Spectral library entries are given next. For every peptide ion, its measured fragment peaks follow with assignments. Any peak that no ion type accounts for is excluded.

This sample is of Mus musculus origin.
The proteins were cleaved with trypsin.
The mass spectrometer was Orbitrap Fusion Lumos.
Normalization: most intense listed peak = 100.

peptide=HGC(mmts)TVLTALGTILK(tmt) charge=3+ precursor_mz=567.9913
110.071 9 <immonium H>
159.076 2 <int GT>
187.144 5 <int LT-CO>
195.088 4 <b2>
197.128 5 <int LT-H2O>
215.139 2 <int LT>
230.170 14 <cleaved tag>
329.146 2 <b6²⁺>
344.085 3 <b3>
370.664 20 <b7-H2O²⁺>
371.755 3 <y5-H2O²⁺>
376.276 55 <y1>
379.670 5 <b7²⁺>
406.183 14 <b8-H2O²⁺>
427.122 4 <b4-H2O>
445.132 6 <b4>
489.360 100 <y2>
516.205 5 <a5>
526.190 8 <b5-H2O>
544.201 20 <b5>
602.444 15 <y3>
629.289 3 <a6>
639.274 2 <b6-H2O>
657.285 14 <b6>
703.491 9 <y4>
740.322 20 <b7-H2O>
742.502 17 <y5-H2O>
758.332 9 <b7>
760.513 21 <y5>
801.375 3 <a8>
811.358 12 <b8-H2O>
829.369 22 <b8>
855.586 4 <y6-H2O>
873.595 2 <y6>
926.623 2 <y7-H2O>
942.452 4 <b9>
943.455 4 <b9 iso1>
999.474 3 <b10>
1082.511 6 <b11-H2O>
Confidence in the match: high